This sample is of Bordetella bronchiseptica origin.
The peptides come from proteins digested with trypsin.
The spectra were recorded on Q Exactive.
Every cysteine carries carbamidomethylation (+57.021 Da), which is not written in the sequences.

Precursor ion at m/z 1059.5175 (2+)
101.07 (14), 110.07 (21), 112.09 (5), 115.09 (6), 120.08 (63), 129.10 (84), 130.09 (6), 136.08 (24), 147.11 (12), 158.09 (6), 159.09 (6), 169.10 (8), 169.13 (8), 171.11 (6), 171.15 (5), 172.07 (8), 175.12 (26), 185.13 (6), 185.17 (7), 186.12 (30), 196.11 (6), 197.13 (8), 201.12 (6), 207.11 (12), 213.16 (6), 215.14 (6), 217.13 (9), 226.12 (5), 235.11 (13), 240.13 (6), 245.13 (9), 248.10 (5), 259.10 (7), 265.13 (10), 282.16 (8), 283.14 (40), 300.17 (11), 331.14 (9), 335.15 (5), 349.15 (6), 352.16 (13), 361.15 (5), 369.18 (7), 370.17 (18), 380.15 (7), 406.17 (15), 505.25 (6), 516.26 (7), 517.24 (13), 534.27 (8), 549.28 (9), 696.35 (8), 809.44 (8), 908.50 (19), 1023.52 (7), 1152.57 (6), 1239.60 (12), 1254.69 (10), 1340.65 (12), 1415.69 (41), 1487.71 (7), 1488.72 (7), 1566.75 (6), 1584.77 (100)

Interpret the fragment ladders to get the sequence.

The 2+ precursor at m/z 1059.5175 corresponds to a neutral mass of 2117.020 Da.

y-ion series, C-terminus onward, starting at 19.018 (water plus a proton):
y1 175.12: +156.10 = R
y2 335.15: +160.03 = C(+57.02)
y4 549.28: +214.13 = a gap consistent with L/I + T
y5 696.35: +147.07 = F
y6 809.44: +113.09 = L/I
y7 908.50: +99.06 = V
y8 1023.52: +115.02 = D
y9 1152.57: +129.05 = E
y10 1239.60: +87.03 = S
y11 1340.65: +101.05 = T
y12 1487.71: +147.06 = F
y13 1584.77: +97.06 = P
From the last y ion to the whole peptide (MH+): 533.26 = a gap that this step does not resolve

From the N-terminus, the b series, with one proton (1.007) as its origin:
b2 235.11: +234.10 = a gap consistent with A + Y, or F + S, or H + P
b3 349.15: +114.04 = N
b4 406.17: +57.02 = G
b5 534.27: +128.10 = K

Reading, N- to C-terminus: [gap 234.10]NGKPFTSEDVLF[gap 214.13]CR (unresolved stretches are given as masses). L stands for leucine or isoleucine, which have the same mass.

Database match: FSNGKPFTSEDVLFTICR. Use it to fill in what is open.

FS accounts for the 234.10 gap (calc. 234.100).
TI accounts for the 214.13 gap (calc. 214.132).
Whole peptide: calculated 2117.025 Da, measured 2117.020.

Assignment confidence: firm
Assignments:
- 1584.77: y13
- 120.08: F immonium
- 186.12: internal GK
- 175.12: y1
- 908.50: y7
- 406.17: b4
- 235.11: b2
- 517.24: b5-NH3
- 207.11: a2
- 1340.65: y11
- 1239.60: y10
- 300.17: internal NGK
- 549.28: y4
- 331.14: b3-H2O
- 217.13: internal PF-CO
- 245.13: internal PF
- 809.44: y6
- 696.35: y5
- 197.13: internal TI-H2O
- 534.27: b5
- 172.07: internal NG
- 185.17: internal VL-CO
- 1488.72: y12 isotope
- 1023.52: y8
- 259.10: internal SNG
- 1487.71: y12
- 516.26: b5-H2O
- 349.15: b3
- 213.16: internal VL
- 158.09: y1-NH3
- 1566.75: y13-H2O
- 215.14: internal TI
- 1152.57: y9
- 335.15: y2
- 112.09: R-NH3 immonium